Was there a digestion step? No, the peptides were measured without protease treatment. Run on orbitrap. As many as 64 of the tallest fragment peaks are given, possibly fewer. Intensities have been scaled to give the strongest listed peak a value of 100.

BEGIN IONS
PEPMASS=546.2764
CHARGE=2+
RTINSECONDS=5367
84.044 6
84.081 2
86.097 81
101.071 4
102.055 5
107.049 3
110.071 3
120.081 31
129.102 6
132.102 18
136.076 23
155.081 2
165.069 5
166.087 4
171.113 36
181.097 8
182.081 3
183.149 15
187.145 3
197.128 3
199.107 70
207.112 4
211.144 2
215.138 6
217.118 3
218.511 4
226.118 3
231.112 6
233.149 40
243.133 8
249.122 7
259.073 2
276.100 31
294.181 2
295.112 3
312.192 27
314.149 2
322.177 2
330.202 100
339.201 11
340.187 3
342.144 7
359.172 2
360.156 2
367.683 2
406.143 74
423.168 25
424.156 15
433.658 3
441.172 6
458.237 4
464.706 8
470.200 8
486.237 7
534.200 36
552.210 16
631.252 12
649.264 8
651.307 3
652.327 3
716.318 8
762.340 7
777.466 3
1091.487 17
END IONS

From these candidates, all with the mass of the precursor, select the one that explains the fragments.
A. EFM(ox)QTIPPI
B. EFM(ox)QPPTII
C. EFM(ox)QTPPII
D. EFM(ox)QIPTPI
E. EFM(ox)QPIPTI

Answer: E

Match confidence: 99%
Interpreted peaks:
- y1, 132.102
- y2, 233.149
- y3, 330.202
- b3, 424.156
- b4, 552.210
- b5, 649.264
- b6, 762.340
- y2-H2O, 215.138
- y3-H2O, 312.192
- b3-CH4SO, 360.156
- b3-H2O, 406.143
- b4-H2O, 534.200
- b5-H2O, 631.252
- a1, 102.055
- a2, 249.122
- PT-CO internal, 171.113
- PT-H2O internal, 181.097
- PI-CO internal, 183.149
- PT internal, 199.107
- PI internal, 211.144
- QP internal, 226.118
- M(ox)Q internal, 276.100
- FM(ox) internal, 295.112
- QPI internal, 339.201
- FM(ox)Q internal, 423.168
- M(ox)QPI internal, 486.237
- imm. E-H2O, 84.044
- imm. L/I, 86.097
- imm. Q, 101.071
- imm. F, 120.081